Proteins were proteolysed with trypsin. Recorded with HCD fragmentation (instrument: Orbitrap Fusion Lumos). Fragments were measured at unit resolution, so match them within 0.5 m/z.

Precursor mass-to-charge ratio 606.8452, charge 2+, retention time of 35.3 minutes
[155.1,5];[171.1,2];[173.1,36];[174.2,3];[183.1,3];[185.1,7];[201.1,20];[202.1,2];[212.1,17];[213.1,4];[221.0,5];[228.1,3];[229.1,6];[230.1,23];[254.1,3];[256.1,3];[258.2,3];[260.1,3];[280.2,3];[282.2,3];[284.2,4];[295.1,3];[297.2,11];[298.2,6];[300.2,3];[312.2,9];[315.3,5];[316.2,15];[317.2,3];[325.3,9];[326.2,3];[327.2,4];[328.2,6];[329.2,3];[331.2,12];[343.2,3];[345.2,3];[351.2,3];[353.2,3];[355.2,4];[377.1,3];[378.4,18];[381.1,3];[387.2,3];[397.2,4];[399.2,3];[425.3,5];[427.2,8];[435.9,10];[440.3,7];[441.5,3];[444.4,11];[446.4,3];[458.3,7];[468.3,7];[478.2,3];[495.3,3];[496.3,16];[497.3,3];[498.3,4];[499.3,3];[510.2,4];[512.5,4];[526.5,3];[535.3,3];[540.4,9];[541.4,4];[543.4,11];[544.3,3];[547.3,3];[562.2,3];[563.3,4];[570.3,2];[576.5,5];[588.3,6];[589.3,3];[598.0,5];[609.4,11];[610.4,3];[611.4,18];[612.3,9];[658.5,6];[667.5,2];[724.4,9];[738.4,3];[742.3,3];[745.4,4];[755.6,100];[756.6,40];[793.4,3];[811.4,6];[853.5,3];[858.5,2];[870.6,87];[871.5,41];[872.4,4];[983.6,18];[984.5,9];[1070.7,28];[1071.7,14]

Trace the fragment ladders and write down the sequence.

Precursor m/z 606.8452, charge 2+, neutral mass 1211.676 Da.

Series: y; read from: C-terminus; start: water plus a proton (19.018):
y(n) 331.2: +312.2 = a mass that would fit R + R
y(n) 444.4: +113.2 = L/I
y(n) 543.4: +99.0 = V
y(n) 658.5: +115.1 = D
y(n) 755.6: +97.1 = P
y(n) 870.6: +115.0 = D
y(n) 983.6: +113.0 = L/I
y(n) 1070.7: +87.1 = S
Subtracting the last y ion from MH+: 142.0 = a mass that would fit A + A

b series | from N-terminus | start H+ (1.007):
b(n) 230.1: +229.1 = a mass that would fit D + N, or K/Q + T
b(n) 343.2: +113.1 = L/I
b(n) 458.3: +115.1 = D

What the steps support is <gap 142.0>SLDPDVL<gap 312.2>; they leave the rest open. I and L are not distinguished.

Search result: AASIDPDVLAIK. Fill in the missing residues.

The gap of 142.0 is AA, calculated 142.074.
The gap of 312.2 is AIK, calculated 312.216.
Peptide mass: 1211.676 Da (calculated).

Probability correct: 0.99
Peaks accounted for:
* 755.6 = y7
* 870.6 = y8
* 871.5 = y8 M+1
* 756.6 = y7 M+1
* 1070.7 = y10
* 230.1 = b3
* 983.6 = y9
* 378.4 = y7(2+)
* 212.1 = b3-18
* 1071.7 = y10 M+1
* 331.2 = y3
* 543.4 = y5
* 444.4 = y4
* 435.9 = y8(2+)
* 984.5 = y9 M+1
* 325.3 = b4-18
* 440.3 = b5-18
* 458.3 = b5
* 658.5 = y6
* 315.3 = a4
* 544.3 = y5 M+1
* 738.4 = y7-17
* 853.5 = y8-17
* 343.2 = b4